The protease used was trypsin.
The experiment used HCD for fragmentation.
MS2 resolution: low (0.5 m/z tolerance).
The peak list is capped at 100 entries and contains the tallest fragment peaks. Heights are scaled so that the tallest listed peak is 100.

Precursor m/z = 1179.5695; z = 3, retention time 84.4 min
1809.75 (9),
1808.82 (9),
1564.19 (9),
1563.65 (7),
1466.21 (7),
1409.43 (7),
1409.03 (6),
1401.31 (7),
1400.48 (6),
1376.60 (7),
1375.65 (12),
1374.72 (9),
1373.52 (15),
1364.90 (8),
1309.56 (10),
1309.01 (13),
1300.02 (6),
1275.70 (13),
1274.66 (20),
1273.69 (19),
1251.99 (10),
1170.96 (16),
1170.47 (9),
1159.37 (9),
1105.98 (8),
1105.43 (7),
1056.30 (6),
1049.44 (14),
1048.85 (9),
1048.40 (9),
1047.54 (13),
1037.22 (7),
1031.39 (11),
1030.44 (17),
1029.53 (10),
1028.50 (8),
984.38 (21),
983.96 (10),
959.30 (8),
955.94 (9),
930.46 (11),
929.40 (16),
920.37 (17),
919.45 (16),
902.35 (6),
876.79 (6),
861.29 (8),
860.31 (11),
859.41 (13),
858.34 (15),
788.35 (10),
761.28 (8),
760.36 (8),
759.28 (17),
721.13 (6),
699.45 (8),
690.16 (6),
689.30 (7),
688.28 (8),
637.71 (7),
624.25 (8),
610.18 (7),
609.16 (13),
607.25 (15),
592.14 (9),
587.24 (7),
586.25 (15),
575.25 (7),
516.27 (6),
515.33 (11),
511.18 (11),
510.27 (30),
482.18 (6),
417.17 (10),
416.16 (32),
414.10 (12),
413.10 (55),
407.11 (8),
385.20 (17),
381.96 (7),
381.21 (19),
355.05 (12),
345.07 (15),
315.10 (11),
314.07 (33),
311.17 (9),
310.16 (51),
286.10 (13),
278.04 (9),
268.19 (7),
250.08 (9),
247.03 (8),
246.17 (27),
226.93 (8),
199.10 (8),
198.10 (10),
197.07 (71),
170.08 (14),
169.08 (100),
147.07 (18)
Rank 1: C(pyrocam)GLVPVLAENYENEGTGC(cam)TDTPEKGYLAVAVVK
How sure: 70%
Precursor neutral mass: 3535.687 Da
Annotated peaks: 147.07 y1, 246.17 y2, 286.10 a3, 314.07 b3, 345.07 y3, 385.20 a4, 413.10 b4, 414.10 b4 13C, 416.16 y4, 417.17 y4 13C, 482.18 a5, 510.27 b5, 511.18 b5 13C, 515.33 y5, 586.25 y6, 587.24 y6 13C, 609.16 b6, 699.45 y7, 902.35 y9-NH3, 919.45 y9, 983.96 y19^2+, 1029.53 y10-H2O, 1047.54 y10, 1048.40 y10 13C, 1105.43 y21^2+, 1273.69 y12, 1309.56 b24^2+